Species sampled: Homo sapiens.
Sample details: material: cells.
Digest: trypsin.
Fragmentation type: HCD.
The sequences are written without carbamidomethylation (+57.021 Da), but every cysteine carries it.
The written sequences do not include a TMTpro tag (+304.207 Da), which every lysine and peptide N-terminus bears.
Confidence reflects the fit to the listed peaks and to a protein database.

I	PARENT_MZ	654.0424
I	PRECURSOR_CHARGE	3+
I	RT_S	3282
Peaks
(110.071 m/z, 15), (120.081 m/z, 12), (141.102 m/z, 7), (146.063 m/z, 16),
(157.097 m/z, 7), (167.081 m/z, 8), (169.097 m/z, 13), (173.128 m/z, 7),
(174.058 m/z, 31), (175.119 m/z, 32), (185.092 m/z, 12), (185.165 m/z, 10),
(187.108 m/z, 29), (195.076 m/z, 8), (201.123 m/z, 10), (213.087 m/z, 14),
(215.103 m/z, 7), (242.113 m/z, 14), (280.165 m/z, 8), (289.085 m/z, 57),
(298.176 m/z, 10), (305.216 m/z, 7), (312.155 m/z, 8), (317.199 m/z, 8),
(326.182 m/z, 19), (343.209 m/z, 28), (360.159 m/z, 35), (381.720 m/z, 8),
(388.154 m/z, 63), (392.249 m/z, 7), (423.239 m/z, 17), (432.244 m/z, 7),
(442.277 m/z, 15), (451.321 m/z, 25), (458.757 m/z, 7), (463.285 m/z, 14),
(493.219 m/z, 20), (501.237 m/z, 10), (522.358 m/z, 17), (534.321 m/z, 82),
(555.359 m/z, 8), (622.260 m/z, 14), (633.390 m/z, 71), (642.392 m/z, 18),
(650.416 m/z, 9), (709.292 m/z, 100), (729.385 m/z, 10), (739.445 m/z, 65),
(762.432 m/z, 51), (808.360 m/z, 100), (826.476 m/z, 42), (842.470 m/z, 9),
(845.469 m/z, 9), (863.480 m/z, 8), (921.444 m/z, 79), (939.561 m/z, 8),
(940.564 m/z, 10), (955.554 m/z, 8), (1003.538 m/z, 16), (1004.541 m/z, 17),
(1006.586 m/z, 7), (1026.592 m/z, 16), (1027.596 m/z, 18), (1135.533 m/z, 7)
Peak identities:
175.119  y1+
343.209  y3+
442.277  y4+
555.359  y5+
642.392  y6+
739.445  y7+
826.476  y8+
939.561  y9+
1026.592  y10+
392.249  b1+
463.285  b2+
534.321  b3+
633.390  b4+
762.432  b5+
863.480  b6+
326.182  y3-NH3+
845.469  b6-H2O+
1003.538  b8-H2O+
280.165  internal LSP-H2O
298.176  internal LSP
305.216  whole tag
1004.541  b8-H2O+ M+1
1027.596  y10+ M+1
Match: SAAVETASLSPSLVPAR, almost certain
Mods: only the fixed ones | Formula: C79[13C]7H147N21[15N]2O28 | Calculated mass: 1959.0961 Da | Precursor error: +4.7 ppm | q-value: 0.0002 | Protein: Protein CLEC16A (CLEC16A, Q2KHT3) | Order not shown by the fragments: P15-A16